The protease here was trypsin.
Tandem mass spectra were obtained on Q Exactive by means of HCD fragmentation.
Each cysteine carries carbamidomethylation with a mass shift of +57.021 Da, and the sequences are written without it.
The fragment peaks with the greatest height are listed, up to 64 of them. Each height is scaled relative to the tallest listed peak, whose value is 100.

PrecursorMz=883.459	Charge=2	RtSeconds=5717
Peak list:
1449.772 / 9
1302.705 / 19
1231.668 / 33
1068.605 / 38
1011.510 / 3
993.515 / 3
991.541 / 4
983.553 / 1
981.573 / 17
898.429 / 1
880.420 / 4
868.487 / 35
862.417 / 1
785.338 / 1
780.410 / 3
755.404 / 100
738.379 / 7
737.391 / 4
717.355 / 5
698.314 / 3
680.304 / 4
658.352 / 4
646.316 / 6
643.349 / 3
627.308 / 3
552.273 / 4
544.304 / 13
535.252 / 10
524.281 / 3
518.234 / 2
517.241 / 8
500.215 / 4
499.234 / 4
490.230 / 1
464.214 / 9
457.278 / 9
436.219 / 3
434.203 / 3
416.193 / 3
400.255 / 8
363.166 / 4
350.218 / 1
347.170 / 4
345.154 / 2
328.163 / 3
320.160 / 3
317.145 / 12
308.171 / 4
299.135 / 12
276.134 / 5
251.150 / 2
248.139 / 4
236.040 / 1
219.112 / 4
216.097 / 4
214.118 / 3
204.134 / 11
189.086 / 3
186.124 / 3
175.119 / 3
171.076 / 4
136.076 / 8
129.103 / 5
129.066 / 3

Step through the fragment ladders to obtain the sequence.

A neutral mass of 1764.903 Da follows from the precursor at m/z 883.459 with charge 2+.

With water plus a proton (19.018) as the starting point, the y ladder from the C-terminus reads:
y2 204.134: +185.116 = possibly G + K (order not shown)
y4 400.255: +196.121 = possibly P + V (order not shown)
y5 457.278: +57.023 = G
y6 544.304: +87.026 = S
y7 658.352: +114.048 = N
y8 755.404: +97.052 = P
y9 868.487: +113.083 = L/I
y10 981.573: +113.086 = L/I
y11 1068.605: +87.032 = S
y12 1231.668: +163.063 = Y
y13 1302.705: +71.037 = A
y14 1449.772: +147.067 = F
From: last y ion; to: whole peptide (MH+); difference: 316.14 = possibly C(+57.02) + R (order not shown)

The b ladder begins at 1.007 (a proton) and is read from the N-terminus:
b2 189.086: +188.079 = possibly G + M, or S + T (order not shown)
b3 317.145: +128.059 = Q
b4 464.214: +147.069 = F
b5 535.252: +71.038 = A
b6 698.314: +163.062 = Y
b8 898.429: +200.115 = possibly L/I + S, or T + V (order not shown)
b9 1011.510: +113.081 = L/I

That gives (188.079 Da)QFAYSLLPNSG(196.121 Da)(185.116 Da); these steps do not settle the rest. Each L may be isoleucine.

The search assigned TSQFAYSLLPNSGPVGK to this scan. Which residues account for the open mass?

TS accounts for the 188.079 gap (calc. 188.080).
PV accounts for the 196.121 gap (calc. 196.121).
GK accounts for the 185.116 gap (calc. 185.116).
Its calculated mass is 1764.905 Da, and the precursor gives 1764.903.

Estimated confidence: 99%
Peaks accounted for:
mz,ion
204.13,y2
400.26,y4
457.28,y5
544.30,y6
658.35,y7
755.40,y8
868.49,y9
981.57,y10
1068.61,y11
1231.67,y12
1302.71,y13
1449.77,y14
189.09,b2
317.15,b3
464.21,b4
535.25,b5
698.31,b6
898.43,b8
1011.51,b9
129.10,y1-H2O
186.12,y2-H2O
737.39,y8-H2O
738.38,y8-NH3
643.35,y13-NH3^2+
780.41,y15-H2O^2+
171.08,b2-H2O
299.14,b3-H2O
517.24,b5-H2O
680.30,b6-H2O
880.42,b8-H2O
436.22,a4
216.10,internal SQ
219.11,internal FA
248.14,internal QF-CO
276.13,internal QF
345.15,internal SQF-H2O
347.17,internal QFA
363.17,internal SQF
434.20,internal SQFA
136.08,Imm-Y